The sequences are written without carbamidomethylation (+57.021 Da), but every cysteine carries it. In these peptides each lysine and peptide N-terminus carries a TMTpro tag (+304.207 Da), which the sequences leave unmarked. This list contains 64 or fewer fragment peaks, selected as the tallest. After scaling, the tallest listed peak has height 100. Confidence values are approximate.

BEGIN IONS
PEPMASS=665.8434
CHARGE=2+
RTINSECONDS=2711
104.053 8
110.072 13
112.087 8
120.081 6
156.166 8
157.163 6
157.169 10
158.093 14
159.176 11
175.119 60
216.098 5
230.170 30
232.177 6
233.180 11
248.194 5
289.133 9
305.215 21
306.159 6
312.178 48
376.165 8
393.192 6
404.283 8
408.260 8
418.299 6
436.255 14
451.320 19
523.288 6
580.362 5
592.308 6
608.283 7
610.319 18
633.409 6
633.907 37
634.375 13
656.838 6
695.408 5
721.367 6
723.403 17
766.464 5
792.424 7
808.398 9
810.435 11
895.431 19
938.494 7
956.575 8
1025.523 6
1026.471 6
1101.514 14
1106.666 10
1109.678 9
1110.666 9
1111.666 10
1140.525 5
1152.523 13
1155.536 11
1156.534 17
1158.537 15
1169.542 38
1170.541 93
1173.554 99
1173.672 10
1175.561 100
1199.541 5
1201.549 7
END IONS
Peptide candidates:
1) MSSLSQSMR (confidence 99%)
Calculated monoisotopic mass: 1329.6705 Da | Share of listed intensity explained: 28% | Source protein: Uveal autoantigen with coiled-coil domains and ankyrin repeats (UACA, Q9BZF9) | Residues: 932-940 | Observed mass: 1329.672 Da | Order not fixed by the main ion series: none
Fragment assignments:
175.119 y1
306.159 y2
393.192 y3
608.283 y5
721.367 y6
808.398 y7
895.431 y8
436.255 b1
523.288 b2
610.319 b3
723.403 b4
810.435 b5
938.494 b6
1025.523 b7
158.093 y1-NH3
289.133 y2-NH3
376.165 y3-NH3
592.308 b3-H2O
792.424 b5-H2O
408.260 a1
695.408 a4
656.838 precursor-H2O^2
104.053 immonium M
112.087 immonium R-NH3
305.215 cleaved tag

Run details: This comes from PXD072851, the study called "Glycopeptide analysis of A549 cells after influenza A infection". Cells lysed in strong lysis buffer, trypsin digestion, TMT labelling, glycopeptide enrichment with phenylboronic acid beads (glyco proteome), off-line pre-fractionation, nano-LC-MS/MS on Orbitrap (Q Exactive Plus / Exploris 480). The sample: organism: Homo sapiens; influenza A virus; strain: A549; material: cells; fraction: F14. Enzyme used for proteolysis: trypsin. Fragmentation method: HCD.